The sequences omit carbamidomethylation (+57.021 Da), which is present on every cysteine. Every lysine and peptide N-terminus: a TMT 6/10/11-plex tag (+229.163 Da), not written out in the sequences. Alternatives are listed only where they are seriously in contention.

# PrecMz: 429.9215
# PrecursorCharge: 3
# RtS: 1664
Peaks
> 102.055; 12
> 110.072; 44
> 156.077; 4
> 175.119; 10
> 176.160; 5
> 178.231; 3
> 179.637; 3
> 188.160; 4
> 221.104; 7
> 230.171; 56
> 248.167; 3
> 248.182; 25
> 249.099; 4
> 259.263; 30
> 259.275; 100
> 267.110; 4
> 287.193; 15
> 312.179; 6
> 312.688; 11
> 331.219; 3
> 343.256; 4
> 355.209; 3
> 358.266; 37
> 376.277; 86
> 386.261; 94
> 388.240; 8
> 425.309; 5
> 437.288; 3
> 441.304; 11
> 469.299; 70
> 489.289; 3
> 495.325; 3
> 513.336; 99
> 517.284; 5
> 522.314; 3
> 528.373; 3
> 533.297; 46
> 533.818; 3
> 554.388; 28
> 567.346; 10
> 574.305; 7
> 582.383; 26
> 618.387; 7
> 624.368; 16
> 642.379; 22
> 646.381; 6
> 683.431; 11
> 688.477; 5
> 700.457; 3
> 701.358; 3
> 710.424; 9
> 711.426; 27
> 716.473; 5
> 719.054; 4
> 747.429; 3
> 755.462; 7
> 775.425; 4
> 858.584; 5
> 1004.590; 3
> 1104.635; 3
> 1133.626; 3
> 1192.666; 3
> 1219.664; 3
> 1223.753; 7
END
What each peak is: 376.277 is y_1 +K | 513.336 is y_2 +H | 642.379 is y_3 +E | 755.462 is y_4 +I | 287.193 is b_1 +G | 386.261 is b_2 +V | 533.297 is b_3 +M(+15.99) | 646.381 is b_4 +I | 775.425 is b_5 +E | 495.325 is y_2-H2O | 624.368 is y_3-H2O | 312.688 is y_3-H2O++ | 469.299 is b_3-CH4SO | 582.383 is b_4-CH4SO | 711.426 is b_5-CH4SO | 358.266 is a_2 | 618.387 is a_4 | 747.429 is a_5 | 249.099 is EH-H2O internal | 267.110 is EH internal | 102.055 is imm. E | 110.072 is imm. H | 230.171 is tag ion
Possible sequences: {"GVM(+15.99)IEHK": "99%"}
Theoretical neutral mass: 1286.7422 Da; Error: +0.3 ppm; Intensity explained: 66%; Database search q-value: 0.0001; Source protein: Surfactin synthase subunit 2 (srfAB, Q04747); Location: 623-629; Precursor neutral mass: 1286.743 Da; Residues the ladder does not order: none

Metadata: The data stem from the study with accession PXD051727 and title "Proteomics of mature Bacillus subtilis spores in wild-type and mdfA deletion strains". Sample source (organism): Bacillus subtilis PY79. Protease for the digest: trypsin. These spectra were measured on Orbitrap Fusion.